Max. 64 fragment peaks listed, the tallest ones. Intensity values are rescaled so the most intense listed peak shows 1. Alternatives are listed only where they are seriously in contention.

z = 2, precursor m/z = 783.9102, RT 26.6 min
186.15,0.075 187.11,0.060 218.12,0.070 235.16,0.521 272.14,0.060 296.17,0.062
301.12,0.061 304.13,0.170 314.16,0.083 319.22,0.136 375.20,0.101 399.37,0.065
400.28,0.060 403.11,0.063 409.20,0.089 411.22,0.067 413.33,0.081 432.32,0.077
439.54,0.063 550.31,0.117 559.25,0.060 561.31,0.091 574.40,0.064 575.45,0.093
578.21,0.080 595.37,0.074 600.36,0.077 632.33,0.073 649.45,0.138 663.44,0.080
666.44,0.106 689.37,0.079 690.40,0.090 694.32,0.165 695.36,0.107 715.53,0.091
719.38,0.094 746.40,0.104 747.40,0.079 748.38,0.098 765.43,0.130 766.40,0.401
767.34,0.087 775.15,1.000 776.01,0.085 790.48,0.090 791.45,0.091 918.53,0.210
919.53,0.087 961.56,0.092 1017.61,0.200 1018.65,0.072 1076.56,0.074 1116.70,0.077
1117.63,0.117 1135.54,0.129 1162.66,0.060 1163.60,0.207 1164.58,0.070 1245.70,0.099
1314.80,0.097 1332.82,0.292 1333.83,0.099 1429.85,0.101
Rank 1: HPSEVVTAGQEITAK, 99%
PTMs: none | Molecular formula: C67H111N19O24 | Error: +0.6 ppm | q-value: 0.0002 | Measured neutral mass: 1565.806 Da | Order taken from the database: T13-K15
Identified fragments:
186.15,0.075 [n/a] 187.11,0.060 [n/a] 218.12,0.070 [n/a] 235.16,0.521 [b2] 272.14,0.060 [n/a] 296.17,0.062 [n/a]
301.12,0.061 [n/a] 304.13,0.170 [b3-H2O] 314.16,0.083 [n/a] 319.22,0.136 [y3] 375.20,0.101 [n/a] 399.37,0.065 [n/a]
400.28,0.060 [n/a] 403.11,0.063 [n/a] 409.20,0.089 [y8 2+] 411.22,0.067 [b8 2+] 413.33,0.081 [n/a] 432.32,0.077 [y4]
439.54,0.063 [n/a] 550.31,0.117 [b5] 559.25,0.060 [n/a] 561.31,0.091 [y5] 574.40,0.064 [n/a] 575.45,0.093 [n/a]
578.21,0.080 [n/a] 595.37,0.074 [n/a] 600.36,0.077 [n/a] 632.33,0.073 [b6-NH3] 649.45,0.138 [b6] 663.44,0.080 [n/a]
666.44,0.106 [n/a] 689.37,0.079 [y6] 690.40,0.090 [n/a] 694.32,0.165 [n/a] 695.36,0.107 [n/a] 715.53,0.091 [y14 2+]
719.38,0.094 [n/a] 746.40,0.104 [y7] 747.40,0.079 [n/a] 748.38,0.098 [n/a] 765.43,0.130 [n/a] 766.40,0.401 [n/a]
767.34,0.087 [n/a] 775.15,1.000 [precursor-H2O 2+] 776.01,0.085 [n/a] 790.48,0.090 [n/a] 791.45,0.091 [n/a] 918.53,0.210 [y9]
919.53,0.087 [y9 M+1] 961.56,0.092 [n/a] 1017.61,0.200 [y10] 1018.65,0.072 [y10 M+1] 1076.56,0.074 [n/a] 1116.70,0.077 [y11]
1117.63,0.117 [b11-H2O] 1135.54,0.129 [b11] 1162.66,0.060 [n/a] 1163.60,0.207 [n/a] 1164.58,0.070 [n/a] 1245.70,0.099 [y12]
1314.80,0.097 [y13-H2O] 1332.82,0.292 [y13] 1333.83,0.099 [y13 M+1] 1429.85,0.101 [y14]

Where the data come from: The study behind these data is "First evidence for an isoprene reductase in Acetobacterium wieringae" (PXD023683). Pooled cell aggregates bead-beaten, 30 kDa filter washed, FASP with DTT/iodoacetamide and trypsin; nanoLC C18 30 min gradient, Orbitrap Fusion Lumos positive ESI data-dependent acquisition, label-free. The sample: organism: enrichment culture (Acetobacterium wieringae and Comamonas sp.); material: cells; medium: H2/bicarbonate minimal medium; treatment: no isoprene; time: 10 days. The enzyme used for digestion was trypsin. Fragmentation was carried out by HCD, with Orbitrap Fusion Lumos as the instrument. Fragment tolerance: 0.5 m/z.